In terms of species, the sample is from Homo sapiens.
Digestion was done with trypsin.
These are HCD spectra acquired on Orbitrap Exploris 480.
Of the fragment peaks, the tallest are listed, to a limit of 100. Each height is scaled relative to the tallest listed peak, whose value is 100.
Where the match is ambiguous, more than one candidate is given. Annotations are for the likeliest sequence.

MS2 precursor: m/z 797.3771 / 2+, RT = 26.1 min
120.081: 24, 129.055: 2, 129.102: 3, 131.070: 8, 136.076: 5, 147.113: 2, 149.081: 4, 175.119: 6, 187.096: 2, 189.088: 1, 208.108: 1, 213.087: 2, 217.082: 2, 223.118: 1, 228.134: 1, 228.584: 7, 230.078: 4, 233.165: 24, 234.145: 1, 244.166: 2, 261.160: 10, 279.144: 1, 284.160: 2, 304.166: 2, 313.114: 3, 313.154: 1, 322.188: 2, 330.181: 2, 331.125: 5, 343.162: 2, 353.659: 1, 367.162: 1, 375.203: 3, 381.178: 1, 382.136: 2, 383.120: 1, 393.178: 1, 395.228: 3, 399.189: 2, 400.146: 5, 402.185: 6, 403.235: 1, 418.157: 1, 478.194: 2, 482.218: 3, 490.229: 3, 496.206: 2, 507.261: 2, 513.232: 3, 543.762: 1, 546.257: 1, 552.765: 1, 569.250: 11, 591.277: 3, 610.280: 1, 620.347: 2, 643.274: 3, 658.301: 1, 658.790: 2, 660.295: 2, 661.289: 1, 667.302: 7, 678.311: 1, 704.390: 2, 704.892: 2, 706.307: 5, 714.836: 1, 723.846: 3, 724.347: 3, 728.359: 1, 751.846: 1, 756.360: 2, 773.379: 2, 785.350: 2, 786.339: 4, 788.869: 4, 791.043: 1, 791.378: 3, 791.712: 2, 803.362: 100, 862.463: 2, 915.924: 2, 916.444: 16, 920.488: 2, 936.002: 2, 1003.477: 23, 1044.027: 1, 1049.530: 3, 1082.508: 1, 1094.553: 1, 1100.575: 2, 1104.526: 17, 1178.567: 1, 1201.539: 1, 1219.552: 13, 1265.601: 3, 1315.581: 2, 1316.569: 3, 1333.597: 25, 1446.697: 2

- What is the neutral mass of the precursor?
  By the relation M = (m/z − 1.00728) × 2, M is 1592.740 Da.

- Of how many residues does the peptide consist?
  Residue count: 13.

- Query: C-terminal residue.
  Arginine [R].

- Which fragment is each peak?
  {"175.119": "y1 +R", "322.188": "y2 +F", "482.218": "y3 +C(+57.02)", "569.250": "y4 +S", "706.307": "y5 +H", "803.362": "y6 +P", "402.185": "y6^2", "916.444": "y7 +L", "1003.477": "y8 +S", "1104.526": "y9 +T", "552.765": "y9^2", "1219.552": "y10 +D", "610.280": "y10^2", "1333.597": "y11 +N", "667.302": "y11^2", "723.846": "y12^2 +L", "261.160": "b2 +FL", "375.203": "b3 +N", "490.229": "b4 +D", "591.277": "b5 +T", "678.311": "b6 +S", "785.350": "y6-H2O", "786.339": "y6-NH3", "393.178": "y6-H2O^2", "543.762": "y9-H2O^2", "1201.539": "y10-H2O", "1315.581": "y11-H2O", "1316.569": "y11-NH3", "658.301": "y11-H2O^2", "658.790": "y11-NH3^2", "714.836": "y12-H2O^2", "660.295": "b6-H2O", "661.289": "b6-NH3", "773.379": "b7-H2O", "233.165": "a2", "788.869": "parent-NH3^2", "189.088": "internal TS", "217.082": "internal DT", "228.134": "internal LN", "230.078": "internal ND", "313.114": "internal NDT-H2O", "331.125": "internal NDT", "343.162": "internal LND", "418.157": "internal NDTS", "120.081": "Imm-F", "724.347": "y12^2 iso1"}

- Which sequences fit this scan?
  FLNDTSLPHSC(+57.02)FR
How sure: confident
Probable second peptide in the scan: ETVSEESNVLC(+57.02)LSK, charge 2, m/z 797.89; its peaks: y1 147.113, y2 234.145, y4 507.261, y5 620.347, y8 920.488, y9 1049.530, y10 1178.567, y11 1265.601